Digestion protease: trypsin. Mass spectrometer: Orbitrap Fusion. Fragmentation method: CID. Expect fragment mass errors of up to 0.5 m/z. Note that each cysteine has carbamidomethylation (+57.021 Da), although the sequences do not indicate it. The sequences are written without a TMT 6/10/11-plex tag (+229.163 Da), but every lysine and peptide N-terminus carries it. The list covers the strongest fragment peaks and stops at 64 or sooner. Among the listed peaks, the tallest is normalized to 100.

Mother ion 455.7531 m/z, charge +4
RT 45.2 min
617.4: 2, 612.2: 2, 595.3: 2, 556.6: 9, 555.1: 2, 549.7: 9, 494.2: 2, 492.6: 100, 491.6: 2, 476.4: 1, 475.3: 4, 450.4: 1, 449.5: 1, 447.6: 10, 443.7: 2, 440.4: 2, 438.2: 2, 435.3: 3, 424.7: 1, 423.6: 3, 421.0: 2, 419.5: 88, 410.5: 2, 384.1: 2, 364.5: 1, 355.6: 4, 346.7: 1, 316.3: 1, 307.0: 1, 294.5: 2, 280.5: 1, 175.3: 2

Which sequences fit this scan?
KPSPDAGPHGQDR, probability 0.95

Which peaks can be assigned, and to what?
294.5 [b1^2+]; 355.6 [y6^2+]; 419.5 [y8^2+]; 475.3 [y4]; 476.4 [y4 M+1]; 492.6 [b5^2+]; 549.7 [b12^3+]; 556.6 [b7^2+]

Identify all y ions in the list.
y4, y6 and y8.